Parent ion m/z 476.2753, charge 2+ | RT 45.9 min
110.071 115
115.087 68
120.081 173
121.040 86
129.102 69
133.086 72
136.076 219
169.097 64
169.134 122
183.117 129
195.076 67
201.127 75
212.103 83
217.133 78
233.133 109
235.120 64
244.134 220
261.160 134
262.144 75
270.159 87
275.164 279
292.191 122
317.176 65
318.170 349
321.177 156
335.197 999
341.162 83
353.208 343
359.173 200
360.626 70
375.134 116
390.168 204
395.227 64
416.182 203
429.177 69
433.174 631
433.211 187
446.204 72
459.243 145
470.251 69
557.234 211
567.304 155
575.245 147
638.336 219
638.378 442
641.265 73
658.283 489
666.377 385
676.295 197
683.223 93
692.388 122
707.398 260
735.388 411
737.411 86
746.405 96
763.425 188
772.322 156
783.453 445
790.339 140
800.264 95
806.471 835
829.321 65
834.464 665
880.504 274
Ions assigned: immonium H (110.071), immonium F (120.081), b2 (169.097), b6 (638.336), a7 (707.398), b7 (735.388), y7 (783.453), a8 (806.471), b8 (834.464), y8 (880.504)
Proposed peptide: APHKGFPVV (high, 98%)
Modifications: none | Chemical formula: C46H70N12O10 | Theoretical neutral mass: 950.5338 Da | Bonds covered: 5 of 8 | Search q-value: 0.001 | Taxon: Homo sapiens | Stretches of unproven order: H3-F6
Likely co-fragmented peptide: NPFSETNAA (2+, m/z 475.72): b2 (212.103), b3 (359.173), b4 (446.204), b5 (575.245), b6 (676.295), b7 (790.339)

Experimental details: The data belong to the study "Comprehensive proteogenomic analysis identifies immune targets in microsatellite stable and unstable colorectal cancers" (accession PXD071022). The analysed material came from Homo sapiens. Sample details: material: primary tumor tissue (colon); clinical group: colorectal adenocarcinoma; extract: HLA class I peptides (W6/32 immunoprecipitation). The peptides were not produced by a protease digestion step. The measurements were made on Orbitrap Ascend.